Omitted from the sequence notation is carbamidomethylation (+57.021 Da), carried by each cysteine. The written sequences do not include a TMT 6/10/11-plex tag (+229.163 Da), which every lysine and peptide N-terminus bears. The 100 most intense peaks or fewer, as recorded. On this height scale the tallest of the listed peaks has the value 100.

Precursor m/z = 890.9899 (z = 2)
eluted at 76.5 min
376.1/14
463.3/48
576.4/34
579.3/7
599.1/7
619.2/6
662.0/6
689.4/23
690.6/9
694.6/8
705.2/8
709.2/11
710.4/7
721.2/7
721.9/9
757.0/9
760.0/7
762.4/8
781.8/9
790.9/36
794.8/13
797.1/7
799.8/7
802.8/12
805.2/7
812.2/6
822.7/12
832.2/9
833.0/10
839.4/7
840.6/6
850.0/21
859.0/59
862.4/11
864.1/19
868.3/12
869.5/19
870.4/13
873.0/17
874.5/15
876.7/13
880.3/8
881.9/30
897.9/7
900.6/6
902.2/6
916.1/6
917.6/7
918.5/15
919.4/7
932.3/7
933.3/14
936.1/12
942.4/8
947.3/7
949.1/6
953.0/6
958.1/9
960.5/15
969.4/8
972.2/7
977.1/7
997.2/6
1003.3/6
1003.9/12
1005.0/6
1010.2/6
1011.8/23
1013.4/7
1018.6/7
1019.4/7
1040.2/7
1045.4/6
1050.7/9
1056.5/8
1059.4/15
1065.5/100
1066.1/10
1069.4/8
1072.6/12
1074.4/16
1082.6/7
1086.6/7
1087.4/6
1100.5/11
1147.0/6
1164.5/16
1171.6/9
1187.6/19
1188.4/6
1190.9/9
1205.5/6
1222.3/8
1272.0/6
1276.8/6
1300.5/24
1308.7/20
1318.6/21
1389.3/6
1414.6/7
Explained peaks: 576.4 [y3] | 881.9 [precursor-H2O 2+] | 1300.5 [y11] | 1187.6 [y10 or b10-H2O] | 1059.4 [y8] | 376.1 [y1] | 705.2 [b5-NH3] | 1414.6 [y12] | 805.2 [b6-H2O] | 839.4 [y6-H2O] | 1205.5 [b10]
Proposed peptide: HNIAGTTHSGAEK
Match confidence: 75%
Lower-ranked matches: none of these 25%
Precursor neutral mass: 1779.965 Da

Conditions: Sample from Homo sapiens. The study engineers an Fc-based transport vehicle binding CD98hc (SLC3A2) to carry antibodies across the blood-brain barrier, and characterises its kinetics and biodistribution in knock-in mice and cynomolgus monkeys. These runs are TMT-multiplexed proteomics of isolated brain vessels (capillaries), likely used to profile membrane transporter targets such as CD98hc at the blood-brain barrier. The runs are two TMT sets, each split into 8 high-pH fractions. Protease used: trypsin. The instrument was Orbitrap Fusion, and the fragmentation method was CID. Fragment tolerance: 0.5 m/z.